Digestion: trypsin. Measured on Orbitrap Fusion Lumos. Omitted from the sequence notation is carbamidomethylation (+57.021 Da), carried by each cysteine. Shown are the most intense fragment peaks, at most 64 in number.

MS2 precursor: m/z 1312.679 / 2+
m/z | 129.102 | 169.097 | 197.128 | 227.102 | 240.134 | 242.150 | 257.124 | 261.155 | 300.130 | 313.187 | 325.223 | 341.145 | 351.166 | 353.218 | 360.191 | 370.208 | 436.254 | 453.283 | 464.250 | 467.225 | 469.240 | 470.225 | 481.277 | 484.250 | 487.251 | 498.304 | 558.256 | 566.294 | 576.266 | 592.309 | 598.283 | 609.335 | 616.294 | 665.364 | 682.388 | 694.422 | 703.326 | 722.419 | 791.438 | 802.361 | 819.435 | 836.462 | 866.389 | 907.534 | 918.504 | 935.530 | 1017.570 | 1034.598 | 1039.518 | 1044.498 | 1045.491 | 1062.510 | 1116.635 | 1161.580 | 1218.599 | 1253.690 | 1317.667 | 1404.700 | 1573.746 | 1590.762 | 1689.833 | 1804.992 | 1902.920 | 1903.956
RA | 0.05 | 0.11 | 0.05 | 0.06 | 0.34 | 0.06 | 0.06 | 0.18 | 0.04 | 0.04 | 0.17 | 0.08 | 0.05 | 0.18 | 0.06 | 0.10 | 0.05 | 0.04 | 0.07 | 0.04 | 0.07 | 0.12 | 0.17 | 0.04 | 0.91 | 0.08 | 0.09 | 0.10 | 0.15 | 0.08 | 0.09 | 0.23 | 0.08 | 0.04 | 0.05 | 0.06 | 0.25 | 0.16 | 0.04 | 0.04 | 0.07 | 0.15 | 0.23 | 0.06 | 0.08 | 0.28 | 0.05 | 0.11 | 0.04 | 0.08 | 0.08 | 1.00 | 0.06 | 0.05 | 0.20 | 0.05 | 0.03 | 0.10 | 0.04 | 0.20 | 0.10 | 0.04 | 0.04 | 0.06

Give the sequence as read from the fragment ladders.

The uncharged mass of the precursor at m/z 1312.679 (2+) is 2623.343 Da.

y fragments, read from the C-terminus, starting with one water and one proton (19.018):
y2 261.155: +242.137 = a gap (could be E + L/I, or K + N, in either order)
y4 487.251: +226.096 = a gap (could be E + P, in either order)
y5 616.294: +129.043 = E
y6 703.326: +87.032 = S
y7 866.389: +163.063 = Y
y9 1062.510: +196.121 = a gap (could be P + V, in either order)
y10 1161.580: +99.070 = V
y11 1218.599: +57.019 = G
y12 1317.667: +99.068 = V
y13 1404.700: +87.033 = S
y ion 1590.762: +186.062 = a gap (could be W, or A + D, or E + G, in either order)
y ion 1689.833: +99.071 = V
MH+ - last y ion: 934.52 = an unassigned stretch

Series: b; read from: N-terminus; start: a proton (1.007):
b2 169.097: +168.090 = a gap (could be A + P, in either order)
b3 240.134: +71.037 = A
b4 353.218: +113.084 = L/I
b5 481.277: +128.059 = Q
b6 609.335: +128.058 = Q
b7 722.419: +113.084 = L/I
b8 836.462: +114.043 = N
b9 935.530: +99.068 = V
b10 1034.598: +99.068 = V

From these steps alone: {168.090}ALQQLNVV{186.062}SVGV{196.121}YSE{226.096}{242.137}. L stands for leucine or isoleucine, which have the same mass.

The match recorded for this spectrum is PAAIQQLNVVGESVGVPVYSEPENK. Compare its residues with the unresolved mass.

The gap of 168.090 is PA, calculated 168.090.
The gap of 186.062 is GE, calculated 186.064.
The gap of 196.121 is PV, calculated 196.121.
The gap of 226.096 is PE, calculated 226.095.
The gap of 242.137 is NK, calculated 242.138.
Peptide mass: 2623.349 Da (calculated).

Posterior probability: 0.99
Fragment annotation:
  261.155 y2+
  487.251 y4+
  616.294 y5+
  703.326 y6+
  866.389 y7+
  1062.510 y9+
  1161.580 y10+
  1218.599 y11+
  1317.667 y12+
  1404.700 y13+
  1590.762 y15+
  1689.833 y16+
  169.097 b2+
  240.134 b3+
  353.218 b4+
  481.277 b5+
  609.335 b6+
  722.419 b7+
  836.462 b8+
  935.530 b9+
  1034.598 b10+
  129.102 y1-H2O+
  469.240 y4-H2O+
  470.225 y4-NH3+
  598.283 y5-H2O+
  1044.498 y9-H2O+
  1045.491 y9-NH3+
  1573.746 y15-NH3+
  464.250 b5-NH3+
  592.309 b6-NH3+
  819.435 b8-NH3+
  918.504 b9-NH3+
  1017.570 b10-NH3+
  325.223 a4+
  453.283 a5+
  694.422 a7+
  907.534 a9+
  197.128 internal VP
  227.102 internal EP
  242.150 internal IQ
  257.124 internal QQ
  313.187 internal AIQ
  341.145 internal PEN
  360.191 internal PVY
  370.208 internal IQQ
  484.250 internal QQLN
  576.266 internal PVYSE